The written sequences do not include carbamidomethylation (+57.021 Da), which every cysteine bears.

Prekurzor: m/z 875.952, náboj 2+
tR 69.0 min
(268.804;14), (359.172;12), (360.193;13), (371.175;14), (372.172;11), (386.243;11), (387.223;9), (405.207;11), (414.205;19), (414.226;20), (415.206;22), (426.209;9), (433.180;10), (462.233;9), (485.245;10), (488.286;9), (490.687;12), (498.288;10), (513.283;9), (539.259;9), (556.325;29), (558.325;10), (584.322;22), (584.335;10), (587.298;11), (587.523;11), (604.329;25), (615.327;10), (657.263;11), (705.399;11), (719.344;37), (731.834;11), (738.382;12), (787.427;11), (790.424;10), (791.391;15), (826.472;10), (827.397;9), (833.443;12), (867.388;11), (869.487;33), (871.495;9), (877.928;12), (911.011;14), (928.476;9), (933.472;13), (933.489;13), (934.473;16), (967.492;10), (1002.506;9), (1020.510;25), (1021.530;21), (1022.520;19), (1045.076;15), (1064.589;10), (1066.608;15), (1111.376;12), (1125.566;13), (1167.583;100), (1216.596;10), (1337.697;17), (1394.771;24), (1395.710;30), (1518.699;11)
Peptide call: AVWGGLFSTIDCGLVR (0.90)
PTMs: only the fixed ones | Theoretical neutral mass: 1749.8872 Da | Intensity explained: 29% | Protein: Mitochondrial import inner membrane translocase subunit Tim17-B (TIMM17B, O60830) | Species: Homo sapiens | Neutral mass: 1749.889 Da
Identified fragments: 556.325: a6; 584.322: b6; 587.298: y5-NH3; 604.329: y5; 719.344: y6; 933.489: y8; 1002.506: y9-H2O; 1020.510: y9; 1167.583: y10; 1337.697: y12

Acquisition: Origin (species): Homo sapiens. Protease used: trypsin.